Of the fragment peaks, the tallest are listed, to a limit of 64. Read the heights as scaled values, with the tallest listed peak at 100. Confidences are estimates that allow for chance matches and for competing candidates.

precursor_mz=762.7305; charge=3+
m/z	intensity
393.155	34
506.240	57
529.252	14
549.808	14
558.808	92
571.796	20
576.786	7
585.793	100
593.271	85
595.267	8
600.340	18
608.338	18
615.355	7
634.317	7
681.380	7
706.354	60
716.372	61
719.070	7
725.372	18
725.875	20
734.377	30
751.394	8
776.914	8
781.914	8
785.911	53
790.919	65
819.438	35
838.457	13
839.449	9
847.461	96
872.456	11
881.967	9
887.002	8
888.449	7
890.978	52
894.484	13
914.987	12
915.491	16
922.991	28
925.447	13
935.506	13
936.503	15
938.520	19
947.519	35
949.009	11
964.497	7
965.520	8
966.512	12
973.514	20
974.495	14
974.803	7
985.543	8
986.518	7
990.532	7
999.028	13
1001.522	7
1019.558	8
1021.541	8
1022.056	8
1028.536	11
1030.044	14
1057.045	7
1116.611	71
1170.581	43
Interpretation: TFRDPVPEDLPSLLLSLCDR 99%
PTMs: none | Theoretical neutral mass: 2285.1726 Da | Precursor mass error: -1.3 ppm | Matched intensity: 76% | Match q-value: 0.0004 | Order not shown by the fragments: T1-V6, P7-D9, S12-L13, D19-R20
Assigned peaks:
393.16  y3
506.24  y4
529.25  b9++
549.81  y10-H2O++
558.81  y10++
576.79  b10-H2O++
585.79  b10++
593.27  y5
615.36  y11++
634.32  b11++
706.35  y6
716.37  b6
725.37  b13-H2O++
725.88  b13-H2O++ 13C
734.38  b13++
781.91  b14-H2O++
785.91  y14++
790.92  b14++
819.44  y7
838.46  b15-H2O++
847.46  b15++
881.97  b16-H2O++
890.98  b16++
915.49  y8-NH3
925.45  b8-NH3
938.52  b17-H2O++
947.52  b17++
999.03  b18++
1019.56  y9
1116.61  y10
1170.58  b10

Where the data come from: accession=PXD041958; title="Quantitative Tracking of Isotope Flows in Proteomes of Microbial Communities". The sample: organism: acid mine drainage microbial community; material: biofilm; time: time point 0; setting: laboratory bioreactor, 40 °C, aerobic. The proteins underwent trypsin digestion. The instrument in this experiment was LTQ Orbitrap Velos; ions were fragmented by CID.